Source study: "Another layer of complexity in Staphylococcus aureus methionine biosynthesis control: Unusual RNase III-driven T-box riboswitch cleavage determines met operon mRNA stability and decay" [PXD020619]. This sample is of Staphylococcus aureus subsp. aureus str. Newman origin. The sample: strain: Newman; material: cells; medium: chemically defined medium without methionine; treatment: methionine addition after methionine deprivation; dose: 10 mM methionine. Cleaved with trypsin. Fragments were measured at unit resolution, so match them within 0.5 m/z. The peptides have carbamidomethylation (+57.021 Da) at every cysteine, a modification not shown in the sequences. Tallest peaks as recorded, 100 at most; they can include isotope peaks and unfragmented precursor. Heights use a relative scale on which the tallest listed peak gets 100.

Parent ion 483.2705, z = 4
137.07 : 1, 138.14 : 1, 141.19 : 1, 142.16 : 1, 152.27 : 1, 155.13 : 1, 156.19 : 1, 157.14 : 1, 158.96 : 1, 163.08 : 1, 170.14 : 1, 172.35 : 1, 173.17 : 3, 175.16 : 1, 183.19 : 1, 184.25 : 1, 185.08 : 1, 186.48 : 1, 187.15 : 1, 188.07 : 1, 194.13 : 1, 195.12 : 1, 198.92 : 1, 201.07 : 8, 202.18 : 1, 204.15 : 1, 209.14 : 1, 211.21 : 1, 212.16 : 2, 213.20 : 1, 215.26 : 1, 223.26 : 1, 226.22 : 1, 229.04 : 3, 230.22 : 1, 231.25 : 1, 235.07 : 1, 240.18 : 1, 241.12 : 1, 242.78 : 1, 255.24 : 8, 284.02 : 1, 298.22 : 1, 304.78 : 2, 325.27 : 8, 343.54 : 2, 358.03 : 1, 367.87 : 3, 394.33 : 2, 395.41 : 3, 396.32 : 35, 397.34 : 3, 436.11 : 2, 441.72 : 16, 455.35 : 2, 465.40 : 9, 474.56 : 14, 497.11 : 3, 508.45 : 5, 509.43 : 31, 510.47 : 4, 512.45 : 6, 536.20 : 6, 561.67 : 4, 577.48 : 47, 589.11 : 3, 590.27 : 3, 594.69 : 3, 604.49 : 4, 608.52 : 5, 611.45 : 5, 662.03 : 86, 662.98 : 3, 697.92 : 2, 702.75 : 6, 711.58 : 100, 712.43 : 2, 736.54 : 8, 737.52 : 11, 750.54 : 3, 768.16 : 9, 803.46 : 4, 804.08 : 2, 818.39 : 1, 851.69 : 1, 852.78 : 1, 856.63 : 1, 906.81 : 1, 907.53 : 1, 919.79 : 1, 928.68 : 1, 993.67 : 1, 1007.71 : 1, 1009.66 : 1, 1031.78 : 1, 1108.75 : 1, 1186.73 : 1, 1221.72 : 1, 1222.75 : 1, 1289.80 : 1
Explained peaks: 325.27 = y(3) +IGK(+8.01), 396.32 = y(4) +A, 509.43 = y(5) +I, 255.24 = y(5)^2, 608.52 = y(6) +V, 577.48 = y(16)^3, 201.07 = b(2) +TV, 604.49 = b(11)^2, 662.03 = b(12)^2 +D, 441.72 = b(12)^3, 711.58 = b(13)^2 +V, 474.56 = b(13)^3, 768.16 = b(14)^2 +I, 803.46 = b(15)^2 +A, 173.17 = a(2), 397.34 = y(4) M+1, 510.47 = y(5) M+1
Ranking:
- TVLDHLK(+8.01)DGGYDVIAIGK(+8.01) | very high, 99%
Molecular formula: C74[13C]12H140N18[15N]4O27; Calculated mass: 1929.0542 Da; Error: -0.7 ppm; Bonds covered: 6 of 17; Protein: Phosphopentomutase (deoB, A6QDC3); Taxon: Staphylococcus aureus; Observed mass: 1929.053 Da